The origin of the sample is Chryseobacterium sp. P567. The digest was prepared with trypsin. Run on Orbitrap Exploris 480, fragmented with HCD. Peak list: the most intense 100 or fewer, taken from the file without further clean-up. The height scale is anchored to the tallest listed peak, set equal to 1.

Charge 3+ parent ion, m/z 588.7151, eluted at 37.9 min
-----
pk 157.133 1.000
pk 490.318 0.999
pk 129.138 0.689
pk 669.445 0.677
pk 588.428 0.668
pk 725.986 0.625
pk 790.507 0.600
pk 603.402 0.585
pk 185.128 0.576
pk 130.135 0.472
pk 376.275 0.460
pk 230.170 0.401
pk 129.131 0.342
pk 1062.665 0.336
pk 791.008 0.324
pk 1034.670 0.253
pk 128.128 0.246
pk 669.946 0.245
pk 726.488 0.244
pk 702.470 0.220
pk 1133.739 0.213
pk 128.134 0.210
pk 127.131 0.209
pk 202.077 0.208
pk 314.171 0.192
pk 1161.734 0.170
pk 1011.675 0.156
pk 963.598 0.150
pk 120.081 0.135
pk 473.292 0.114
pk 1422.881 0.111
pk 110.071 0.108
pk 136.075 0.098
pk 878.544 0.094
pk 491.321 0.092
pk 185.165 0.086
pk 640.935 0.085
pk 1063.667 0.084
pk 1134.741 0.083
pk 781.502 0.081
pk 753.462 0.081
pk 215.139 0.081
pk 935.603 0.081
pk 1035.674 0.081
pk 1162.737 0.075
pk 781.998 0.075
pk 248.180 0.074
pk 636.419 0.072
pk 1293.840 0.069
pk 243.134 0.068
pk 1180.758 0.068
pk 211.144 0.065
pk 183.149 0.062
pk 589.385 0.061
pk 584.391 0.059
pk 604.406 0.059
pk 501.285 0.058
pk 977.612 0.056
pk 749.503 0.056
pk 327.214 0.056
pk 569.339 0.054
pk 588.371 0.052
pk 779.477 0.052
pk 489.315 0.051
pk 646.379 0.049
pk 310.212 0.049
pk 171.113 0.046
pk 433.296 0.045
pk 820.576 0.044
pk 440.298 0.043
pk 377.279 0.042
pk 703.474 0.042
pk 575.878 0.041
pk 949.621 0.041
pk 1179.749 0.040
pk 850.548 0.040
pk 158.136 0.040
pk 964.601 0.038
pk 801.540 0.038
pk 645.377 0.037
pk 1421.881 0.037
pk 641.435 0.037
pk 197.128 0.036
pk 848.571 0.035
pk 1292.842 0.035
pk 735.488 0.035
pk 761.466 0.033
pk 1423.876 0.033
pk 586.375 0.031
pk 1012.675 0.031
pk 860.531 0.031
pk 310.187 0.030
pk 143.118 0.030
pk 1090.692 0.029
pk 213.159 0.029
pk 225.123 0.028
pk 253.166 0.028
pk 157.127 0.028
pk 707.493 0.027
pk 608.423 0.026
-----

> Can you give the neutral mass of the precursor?
Neutral mass = 3 × (m/z − 1.00728) = 1763.123 Da.

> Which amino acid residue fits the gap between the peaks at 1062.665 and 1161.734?
The step is 99.069; valine (V) has residue mass 99.068 and matches it.

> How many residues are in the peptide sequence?
14 amino acid residues.

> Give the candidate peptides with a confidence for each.
ALELGLRPLVVINK[+229.1629] [almost certain, 99%]

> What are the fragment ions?
127.131 [tag reporter]; 128.128 [tag reporter]; 128.134 [tag reporter]; 129.131 [tag reporter]; 129.138 [tag reporter]; 130.135 [tag reporter]; 143.118 [int. LG-CO]; 157.133 [a2]; 158.136 [a2 iso1]; 171.113 [int. LG]; 183.149 [int. PL-CO]; 185.128 [b2]; 185.165 [int. LV-CO]; 211.144 [int. PL]; 213.159 [int. LV]; 215.139 [int. LE-CO]; 225.123 [int. LE-H2O]; 230.170 [intact tag]; 243.134 [int. LE]; 310.212 [int. PLV]; 314.171 [b3]; 327.214 [int. GLR]; 376.275 [y1]; 377.279 [y1 iso1]; 440.298 [int. LGLR]; 473.292 [y2-NH3]; 490.318 [y2]; 491.321 [y2 iso1]; 575.878 [y8-NH3++]; 584.391 [y8++]; 586.375 [y3-NH3]; 603.402 [y3]; 604.406 [y3 iso1]; 640.935 [y9++]; 641.435 [y9++ iso1]; 669.445 [y10++]; 669.946 [y10++ iso1]; 702.470 [y4]; 703.474 [y4 iso1]; 725.986 [y11++]; 726.488 [y11++ iso1]; 753.462 [b7]; 781.502 [y12-H2O++]; 781.998 [y12-H2O++ iso1]; 790.507 [y12++]; 791.008 [y12++ iso1]; 801.540 [y5]; 935.603 [a9]; 963.598 [b9]; 964.601 [b9 iso1]; 1011.675 [y7]; 1012.675 [y7 iso1]; 1034.670 [a10]; 1035.674 [a10 iso1]; 1062.665 [b10]; 1063.667 [b10 iso1]; 1133.739 [a11]; 1134.741 [a11 iso1]; 1161.734 [b11]; 1162.737 [b11 iso1]

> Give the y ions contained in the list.
y1, y2, y3, y4, y5, y7, y8, y9, y10, y11 and y12.

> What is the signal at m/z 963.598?
Assignment for m/z 963.598: b9, i.e. the first 9 residues (ALELGLRPL), charge 1+.

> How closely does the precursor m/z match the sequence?
A theoretical m/z of 588.7151 puts the error at -0.1 ppm.